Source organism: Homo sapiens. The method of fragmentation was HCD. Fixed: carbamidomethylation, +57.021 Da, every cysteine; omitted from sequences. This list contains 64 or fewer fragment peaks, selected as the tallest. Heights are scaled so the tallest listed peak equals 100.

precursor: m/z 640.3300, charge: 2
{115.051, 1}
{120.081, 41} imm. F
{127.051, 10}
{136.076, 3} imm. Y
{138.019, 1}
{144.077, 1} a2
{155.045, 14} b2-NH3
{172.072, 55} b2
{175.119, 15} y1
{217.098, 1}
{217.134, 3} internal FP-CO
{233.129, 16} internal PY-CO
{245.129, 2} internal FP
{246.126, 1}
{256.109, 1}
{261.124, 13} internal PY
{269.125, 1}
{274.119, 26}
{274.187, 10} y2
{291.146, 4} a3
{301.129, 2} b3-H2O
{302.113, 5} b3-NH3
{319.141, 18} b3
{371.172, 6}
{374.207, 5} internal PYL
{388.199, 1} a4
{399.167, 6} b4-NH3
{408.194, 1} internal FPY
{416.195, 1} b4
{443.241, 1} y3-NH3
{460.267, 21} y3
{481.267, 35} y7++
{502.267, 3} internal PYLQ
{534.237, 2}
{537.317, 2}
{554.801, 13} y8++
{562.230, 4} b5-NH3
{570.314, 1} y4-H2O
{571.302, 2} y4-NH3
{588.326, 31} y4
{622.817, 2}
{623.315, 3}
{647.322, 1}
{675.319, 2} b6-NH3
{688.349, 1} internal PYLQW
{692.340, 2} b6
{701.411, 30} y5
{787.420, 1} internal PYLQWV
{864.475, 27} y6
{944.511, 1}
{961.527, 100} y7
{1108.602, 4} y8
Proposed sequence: GNFPYLQWVR
How sure: 90%
Modifications: none
Monoisotopic mass: 1278.6509 Da
Precursor error: -4.3 ppm
Cleavages seen: 8 of 9
Source protein: Protein CutA (CUTA, O60888)
Protein positions: 156-165
Organism: Homo sapiens
Observed mass: 1278.645 Da
Stretches of unproven order: G1-N2